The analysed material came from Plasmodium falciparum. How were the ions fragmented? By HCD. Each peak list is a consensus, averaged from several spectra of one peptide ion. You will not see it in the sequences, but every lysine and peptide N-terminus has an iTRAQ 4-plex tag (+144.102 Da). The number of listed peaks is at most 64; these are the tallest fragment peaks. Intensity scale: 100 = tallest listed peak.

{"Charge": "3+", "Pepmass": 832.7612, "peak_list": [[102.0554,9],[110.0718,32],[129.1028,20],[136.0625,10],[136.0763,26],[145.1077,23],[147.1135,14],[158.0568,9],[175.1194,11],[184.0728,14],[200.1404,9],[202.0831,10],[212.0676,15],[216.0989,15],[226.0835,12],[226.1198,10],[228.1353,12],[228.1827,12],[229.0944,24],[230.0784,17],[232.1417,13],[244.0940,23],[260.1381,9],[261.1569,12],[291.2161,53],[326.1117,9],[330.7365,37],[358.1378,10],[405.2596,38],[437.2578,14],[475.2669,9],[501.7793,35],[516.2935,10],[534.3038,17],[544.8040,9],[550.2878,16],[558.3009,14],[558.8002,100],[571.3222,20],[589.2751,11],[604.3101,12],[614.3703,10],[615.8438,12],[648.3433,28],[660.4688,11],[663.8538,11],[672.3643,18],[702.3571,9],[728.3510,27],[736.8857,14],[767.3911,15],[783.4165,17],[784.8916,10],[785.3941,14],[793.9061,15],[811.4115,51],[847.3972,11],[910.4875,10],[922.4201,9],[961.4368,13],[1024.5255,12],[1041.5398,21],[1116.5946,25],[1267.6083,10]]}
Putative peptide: VKNENENINENVYNENK
Reliability: 0.99
Molecular formula: C97[13C]9H170N29[15N]3O37; Theoretical neutral mass: 2495.2618 Da; Explained intensity: 55%; Backbone bonds with an ion: 12 of 16; Order not fixed by the main ion series: V1-N5
Matched peaks:
102.0554 immonium E
136.0763 immonium Y
145.1077 intact tag
200.1404 int(NI-CO)
216.0989 int(NE-CO)
226.0835 int(NE-H2O)
228.1353 int(NI)
244.0940 int(NE)
291.2161 y1
358.1378 int(NEN)
405.2596 y2
437.2578 b5++
501.7793 b6++
516.2935 y3-H2O
534.3038 y3
550.2878 b7-NH3++
558.8002 b7++
648.3433 y4
663.8538 b9-NH3++
672.3643 b9++
736.8857 b10++
785.3941 b11-NH3++
793.9061 b11++
811.4115 y5
910.4875 y6
1024.5255 y7
1116.5946 b7
1267.6083 y9